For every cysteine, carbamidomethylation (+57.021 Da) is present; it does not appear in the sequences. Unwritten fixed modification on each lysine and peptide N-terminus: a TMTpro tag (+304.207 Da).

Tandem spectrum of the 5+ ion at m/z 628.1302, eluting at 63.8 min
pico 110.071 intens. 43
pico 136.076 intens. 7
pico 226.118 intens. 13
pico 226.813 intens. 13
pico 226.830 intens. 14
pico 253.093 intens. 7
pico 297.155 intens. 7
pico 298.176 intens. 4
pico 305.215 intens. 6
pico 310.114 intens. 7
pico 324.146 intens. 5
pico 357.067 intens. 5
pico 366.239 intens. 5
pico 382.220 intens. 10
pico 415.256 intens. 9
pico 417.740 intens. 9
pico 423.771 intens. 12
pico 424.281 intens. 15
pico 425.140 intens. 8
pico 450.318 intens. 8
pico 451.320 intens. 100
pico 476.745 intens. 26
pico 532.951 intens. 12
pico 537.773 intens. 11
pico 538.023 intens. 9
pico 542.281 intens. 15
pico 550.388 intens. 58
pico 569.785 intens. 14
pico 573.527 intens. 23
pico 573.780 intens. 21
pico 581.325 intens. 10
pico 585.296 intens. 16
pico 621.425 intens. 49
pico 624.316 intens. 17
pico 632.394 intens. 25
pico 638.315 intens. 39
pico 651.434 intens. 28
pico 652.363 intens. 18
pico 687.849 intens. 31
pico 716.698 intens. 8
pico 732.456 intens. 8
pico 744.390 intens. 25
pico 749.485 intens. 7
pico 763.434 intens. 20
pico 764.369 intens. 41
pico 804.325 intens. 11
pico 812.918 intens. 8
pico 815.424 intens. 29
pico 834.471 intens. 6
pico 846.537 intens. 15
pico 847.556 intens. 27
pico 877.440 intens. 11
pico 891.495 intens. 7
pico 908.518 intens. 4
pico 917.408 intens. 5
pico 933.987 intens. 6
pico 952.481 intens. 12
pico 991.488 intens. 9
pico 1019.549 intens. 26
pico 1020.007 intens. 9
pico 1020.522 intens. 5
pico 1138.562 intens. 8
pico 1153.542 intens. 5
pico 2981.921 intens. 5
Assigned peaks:
m/z 451.320: y1 +K
m/z 550.388: y2 +V
m/z 621.425: y3 +A
m/z 749.485: y4 +Q
m/z 846.537: y5 +P
m/z 423.771: y5^2+
m/z 581.325: b2 +FE
m/z 652.363: b3 +A
m/z 815.424: b4 +Y
m/z 952.481: b5 +H
m/z 476.745: b5^2+
m/z 1138.562: b6 +W
m/z 569.785: b6^2+
m/z 638.315: b7^2+ +H
m/z 687.849: b8^2+ +V
m/z 744.390: b9^2+ +I
m/z 812.918: b10^2+ +H
m/z 542.281: b10^3+
m/z 877.440: b11^2+ +E
m/z 585.296: b11^3+
m/z 933.987: b12^2+ +I
m/z 991.488: b13^2+ +D
m/z 1020.007: b14^2+ +G
m/z 764.369: b16^3+ +HD
m/z 732.456: y4-17
m/z 415.256: y5-17^2+
m/z 226.118: internal PQ
m/z 253.093: internal HD
m/z 297.155: internal PQA
m/z 310.114: internal DGH
m/z 324.146: internal HW
m/z 425.140: internal DGHD
m/z 110.071: Imm-H
m/z 136.076: Imm-Y
m/z 305.215: intact tag
Proposed peptide: FEAYHWHVIHEIDGHDPQAVK
Certainty: firm
Lower-ranked matches: none close
Formula: C133[13C]14H212N34[15N]4O38
Mass error: -0.9 ppm
Matched intensity: 66%
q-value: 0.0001
Precursor neutral mass: 3135.615 Da

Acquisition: Proteins were digested with trypsin. The mass spectrometer used for acquisition was Orbitrap Fusion Lumos.